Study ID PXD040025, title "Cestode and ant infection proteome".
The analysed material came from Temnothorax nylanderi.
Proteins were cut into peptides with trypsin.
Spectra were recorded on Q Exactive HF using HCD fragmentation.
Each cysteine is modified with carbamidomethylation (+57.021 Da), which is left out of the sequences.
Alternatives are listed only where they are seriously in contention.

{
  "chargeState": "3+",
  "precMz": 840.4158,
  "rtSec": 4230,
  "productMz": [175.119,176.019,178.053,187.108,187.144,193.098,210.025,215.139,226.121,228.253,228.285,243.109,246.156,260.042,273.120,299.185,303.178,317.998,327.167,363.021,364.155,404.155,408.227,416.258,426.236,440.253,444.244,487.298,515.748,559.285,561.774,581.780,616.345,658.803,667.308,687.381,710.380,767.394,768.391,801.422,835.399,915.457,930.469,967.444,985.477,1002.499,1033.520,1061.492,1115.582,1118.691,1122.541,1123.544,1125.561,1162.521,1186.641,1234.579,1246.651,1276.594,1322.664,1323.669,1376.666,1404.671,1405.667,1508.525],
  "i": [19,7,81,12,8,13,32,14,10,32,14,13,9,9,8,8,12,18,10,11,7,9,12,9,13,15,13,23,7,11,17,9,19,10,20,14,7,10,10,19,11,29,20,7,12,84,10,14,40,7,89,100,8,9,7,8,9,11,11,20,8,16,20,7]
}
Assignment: AARPWQGYMTNGAISNNAEAIQR
Conf.: 99%
Chemical formula: C107H167N35O34S | Theoretical neutral mass: 2518.2135 Da | Share of listed intensity explained: 39% | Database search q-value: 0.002 | Peptide ends: one end was not made by the enzyme | Order not shown by the fragments: A1-R3, P4-Q6
Interpreted peaks: 175.119 -> y1; 243.109 -> NGA internal; 273.120 -> TNG internal; 299.185 -> b3; 303.178 -> y2; 416.258 -> y3; 487.298 -> y4; 581.780 -> b10++; 616.345 -> y5; 658.803 -> b12-NH3++; 667.308 -> b12++; 687.381 -> y6; 710.380 -> b6; 767.394 -> b7; 801.422 -> y7; 915.457 -> y8; 930.469 -> b8; 985.477 -> y9-NH3; 1002.499 -> y9; 1061.492 -> b9; 1115.582 -> y10; 1276.594 -> b11; 1404.671 -> b13; 1405.667 -> b13 M+1